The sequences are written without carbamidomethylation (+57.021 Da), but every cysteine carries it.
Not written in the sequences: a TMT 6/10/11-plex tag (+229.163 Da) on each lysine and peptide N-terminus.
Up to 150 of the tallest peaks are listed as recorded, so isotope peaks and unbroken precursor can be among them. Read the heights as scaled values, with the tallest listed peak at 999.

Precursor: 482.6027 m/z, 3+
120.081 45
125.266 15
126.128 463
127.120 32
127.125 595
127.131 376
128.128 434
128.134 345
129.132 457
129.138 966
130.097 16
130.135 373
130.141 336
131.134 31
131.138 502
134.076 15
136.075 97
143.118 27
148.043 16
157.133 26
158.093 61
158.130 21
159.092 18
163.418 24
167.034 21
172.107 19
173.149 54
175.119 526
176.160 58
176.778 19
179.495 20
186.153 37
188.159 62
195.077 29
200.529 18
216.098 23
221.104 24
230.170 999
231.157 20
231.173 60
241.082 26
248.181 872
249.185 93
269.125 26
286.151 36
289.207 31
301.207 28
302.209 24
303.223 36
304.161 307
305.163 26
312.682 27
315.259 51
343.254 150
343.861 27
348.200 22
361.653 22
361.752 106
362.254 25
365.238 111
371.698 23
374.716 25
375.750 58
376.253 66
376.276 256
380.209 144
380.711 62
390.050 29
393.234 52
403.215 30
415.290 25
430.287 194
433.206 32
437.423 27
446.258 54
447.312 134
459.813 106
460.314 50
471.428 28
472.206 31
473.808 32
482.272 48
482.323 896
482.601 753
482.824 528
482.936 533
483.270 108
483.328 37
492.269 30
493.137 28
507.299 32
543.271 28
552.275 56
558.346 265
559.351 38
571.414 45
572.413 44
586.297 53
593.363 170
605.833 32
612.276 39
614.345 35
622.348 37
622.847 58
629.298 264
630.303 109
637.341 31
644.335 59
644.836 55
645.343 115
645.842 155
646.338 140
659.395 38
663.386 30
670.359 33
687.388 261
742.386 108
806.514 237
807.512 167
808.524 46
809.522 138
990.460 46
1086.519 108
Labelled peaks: 126.13 reporter ion, 127.12 reporter ion, 127.13 reporter ion, 127.13 reporter ion, 128.13 reporter ion, 128.13 reporter ion, 129.13 reporter ion, 129.14 reporter ion, 130.14 reporter ion, 130.14 reporter ion, 131.13 reporter ion, 131.14 reporter ion, 158.09 y(1)-NH3, 175.12 y(1), 230.17 whole tag, 231.17 whole tag iso1, 286.15 y(2)-H2O, 304.16 y(2), 305.16 y(2) iso1, 315.26 a(1), 343.25 b(1), 371.70 y(6)-NH3(2+), 380.21 y(6)(2+), 380.71 y(6)(2+) iso1, 430.29 b(2), 433.21 y(3), 482.60 prec(3+), 482.94 prec(3+) iso1, 483.27 prec(3+) iso2, 507.30 b(7)(2+), 543.27 y(9)-H2O(2+), 552.28 y(9)(2+), 558.35 b(3), 559.35 b(3) iso1, 629.30 y(5)-NH3, 630.30 y(5)-NH3 iso1, 659.40 a(4), 670.36 b(4)-NH3, 687.39 b(4), 742.39 y(6)-NH3, 1086.52 y(9)-NH3
Proposed sequence: LSQELGREER
Estimated confidence: 0.99
Elemental formula: C57[13C]4H105N18[15N]O21
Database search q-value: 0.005
Protein match: Protocadherin-12 (PCDH12, Q9NPG4)
Residues: 49-58
Taxon: Homo sapiens
Precursor neutral mass: 1444.786 Da

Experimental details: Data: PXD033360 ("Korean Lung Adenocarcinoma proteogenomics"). Organism: Homo sapiens. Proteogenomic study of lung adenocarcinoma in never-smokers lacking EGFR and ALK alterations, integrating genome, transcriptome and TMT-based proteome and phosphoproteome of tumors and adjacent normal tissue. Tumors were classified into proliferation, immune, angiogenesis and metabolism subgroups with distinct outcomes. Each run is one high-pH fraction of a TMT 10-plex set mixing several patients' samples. Cleaved with trypsin. Instrument: Q Exactive; fragmentation: HCD.